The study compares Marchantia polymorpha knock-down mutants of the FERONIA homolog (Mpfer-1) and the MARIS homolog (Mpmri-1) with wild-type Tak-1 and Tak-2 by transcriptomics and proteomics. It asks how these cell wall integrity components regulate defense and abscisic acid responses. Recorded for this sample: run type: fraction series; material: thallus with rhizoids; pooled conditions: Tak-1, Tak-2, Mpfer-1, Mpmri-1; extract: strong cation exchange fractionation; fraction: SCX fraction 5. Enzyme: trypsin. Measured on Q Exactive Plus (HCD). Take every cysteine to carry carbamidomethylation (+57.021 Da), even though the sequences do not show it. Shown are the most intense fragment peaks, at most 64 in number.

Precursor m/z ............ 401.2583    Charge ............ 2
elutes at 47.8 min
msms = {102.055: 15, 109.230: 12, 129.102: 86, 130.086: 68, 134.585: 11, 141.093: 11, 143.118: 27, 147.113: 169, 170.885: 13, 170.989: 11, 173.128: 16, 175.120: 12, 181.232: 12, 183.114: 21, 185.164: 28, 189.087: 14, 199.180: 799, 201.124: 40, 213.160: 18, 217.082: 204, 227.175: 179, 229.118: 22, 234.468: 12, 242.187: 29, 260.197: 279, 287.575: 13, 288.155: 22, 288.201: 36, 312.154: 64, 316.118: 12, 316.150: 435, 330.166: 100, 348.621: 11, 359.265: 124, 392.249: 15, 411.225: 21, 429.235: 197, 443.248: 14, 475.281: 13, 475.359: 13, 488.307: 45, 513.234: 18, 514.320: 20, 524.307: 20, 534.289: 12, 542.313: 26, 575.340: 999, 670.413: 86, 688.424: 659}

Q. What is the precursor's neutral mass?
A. A neutral mass of 800.502 Da follows from (m/z − 1.00728) × 2.

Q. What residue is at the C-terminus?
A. Lysine, symbol K.

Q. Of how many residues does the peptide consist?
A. A total of 7 residues.

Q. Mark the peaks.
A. 147.113 y(1) +K, 260.197 y(2) +I, 359.265 y(3) +V, 488.307 y(4) +E, 575.340 y(5) +S, 688.424 y(6) +L, 227.175 b(2) +IL, 443.248 b(4) +SE, 542.313 b(5) +V, 129.102 y(1)-H2O, 130.086 y(1)-NH3, 242.187 y(2)-H2O, 670.413 y(6)-H2O, 524.307 b(5)-H2O, 199.180 a(2), 514.320 a(5), 392.249 p-H2O(2+), 173.128 LS-CO internal, 183.114 LS-H2O internal, 185.164 VI-CO internal, 189.087 SE-CO internal, 201.124 LS internal, 213.160 VI internal, 217.082 SE internal, 229.118 EV internal, 312.154 LSE-H2O internal, 316.150 SEV internal, 330.166 LSE internal, 429.235 LSEV internal, 102.055 imm. E

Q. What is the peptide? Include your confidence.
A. {"ILSEVIK": 0.95}